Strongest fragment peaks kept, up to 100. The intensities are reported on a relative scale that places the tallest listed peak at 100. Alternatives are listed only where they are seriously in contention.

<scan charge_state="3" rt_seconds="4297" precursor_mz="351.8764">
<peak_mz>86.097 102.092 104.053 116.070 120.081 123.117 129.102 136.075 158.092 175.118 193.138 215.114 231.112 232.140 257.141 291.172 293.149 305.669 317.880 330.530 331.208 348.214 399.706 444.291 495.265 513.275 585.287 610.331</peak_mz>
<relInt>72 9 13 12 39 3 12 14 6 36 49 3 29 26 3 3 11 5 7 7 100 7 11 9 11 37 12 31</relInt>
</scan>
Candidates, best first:
#1 AGRIDPLVGR | 99%
Modified residues: none
Elemental formula: C45H80N16O13
Error: -1.6 ppm
Explained intensity: 59%
Bond coverage: 5 of 9
Observed mass: 1052.607 Da
Fragment annotation: [(331.208, "y3"), (86.097, "L/I immonium"), (513.275, "b5"), (175.118, "y1"), (610.331, "b6"), (232.140, "y2"), (495.265, "b5-H2O"), (444.291, "y4"), (158.092, "y1-NH3"), (305.669, "b6^2"), (215.114, "y2-NH3"), (257.141, "b5^2")]

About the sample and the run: Derived from Pseudomonas putida KT2440. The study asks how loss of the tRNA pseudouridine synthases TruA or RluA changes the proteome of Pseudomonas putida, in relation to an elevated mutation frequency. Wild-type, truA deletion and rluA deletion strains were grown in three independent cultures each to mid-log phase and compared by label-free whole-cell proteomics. The digestion used trypsin. These spectra were measured on LTQ Orbitrap XL.